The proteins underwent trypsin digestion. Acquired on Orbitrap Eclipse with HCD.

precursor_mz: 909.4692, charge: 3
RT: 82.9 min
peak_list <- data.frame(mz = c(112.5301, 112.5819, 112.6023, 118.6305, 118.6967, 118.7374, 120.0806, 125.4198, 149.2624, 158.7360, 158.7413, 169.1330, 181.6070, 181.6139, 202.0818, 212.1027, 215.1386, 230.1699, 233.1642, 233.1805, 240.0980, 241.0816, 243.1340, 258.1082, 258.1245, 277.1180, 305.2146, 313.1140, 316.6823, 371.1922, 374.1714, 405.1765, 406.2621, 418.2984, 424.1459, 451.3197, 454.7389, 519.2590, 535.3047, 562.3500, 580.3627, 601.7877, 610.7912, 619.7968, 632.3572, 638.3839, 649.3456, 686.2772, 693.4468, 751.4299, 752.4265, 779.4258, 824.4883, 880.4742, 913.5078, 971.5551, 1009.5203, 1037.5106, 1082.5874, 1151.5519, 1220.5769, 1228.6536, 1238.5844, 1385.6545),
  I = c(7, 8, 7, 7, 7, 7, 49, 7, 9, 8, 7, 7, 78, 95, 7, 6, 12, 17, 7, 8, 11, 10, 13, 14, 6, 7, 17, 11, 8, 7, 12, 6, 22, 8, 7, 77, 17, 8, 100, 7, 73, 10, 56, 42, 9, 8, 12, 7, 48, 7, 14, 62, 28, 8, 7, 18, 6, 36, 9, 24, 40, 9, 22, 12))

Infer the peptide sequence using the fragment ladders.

For precursor m/z 909.4692 and charge 3+: neutral mass 2725.386 Da.

y series read C-terminus first; origin at water plus a proton (19.018):
y1 451.3197: +432.3019 = K(+304.21)
y2 580.3627: +129.0430 = E
y3 693.4468: +113.0841 = L/I
y4 824.4883: +131.0415 = M
y5 971.5551: +147.0668 = F
y7 1228.6536: +257.0985 = a mass that would fit A + W, or C(+57.02) + P, or E + Q
MH+ minus the last y ion: 1497.74 = a gap (residues unknown)

Reading the b ions from the N-terminus, with a proton (1.007) as the start:
b1 406.2621: +405.2548 = T with the terminal +304.21
b2 535.3047: +129.0426 = E
b3 632.3572: +97.0525 = P
b4 779.4258: +147.0686 = F
b6 1037.5106: +258.0848 = maybe E + E
b7 1151.5519: +114.0413 = N
b8 1238.5844: +87.0325 = S
b9 1385.6545: +147.0701 = F

Across the two ladders, b 1385.6545 to the complement of y 1228.6536: 113.09 = L/I

What the steps support is (tmtpro)-TEPF<258.0848>NSFL<257.0985>FMLEK(tmtpro); they leave the rest open. Leu and Ile weigh the same, so both are written L.

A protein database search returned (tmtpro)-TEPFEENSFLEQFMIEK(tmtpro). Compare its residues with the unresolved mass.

Gap 258.0848 -> EE (258.085)
Gap 257.0985 -> EQ (257.101)
The peptide's calculated mass is 2725.381 Da.

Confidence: 99%
Fragment assignments: imm. F (120.0806); NS internal (202.0818); LE-CO internal (215.1386); EQ-H2O internal (240.0980); LE internal (243.1340); EQ internal (258.1082); FE internal (277.1180); whole tag (305.2146); LEQ internal (371.1922); EPF internal (374.1714); EQF internal (405.1765); b1 (406.2621); y1 (451.3197); b2 (535.3047); y2-H2O (562.3500); y2 (580.3627); b3 (632.3572); y3 (693.4468); a4 (751.4299); b4 (779.4258); y4 (824.4883); y5 (971.5551); a6 (1009.5203); b6 (1037.5106); y6-NH3 (1082.5874); b7 (1151.5519); b8-H2O (1220.5769); y7 (1228.6536); b8 (1238.5844); b9 (1385.6545)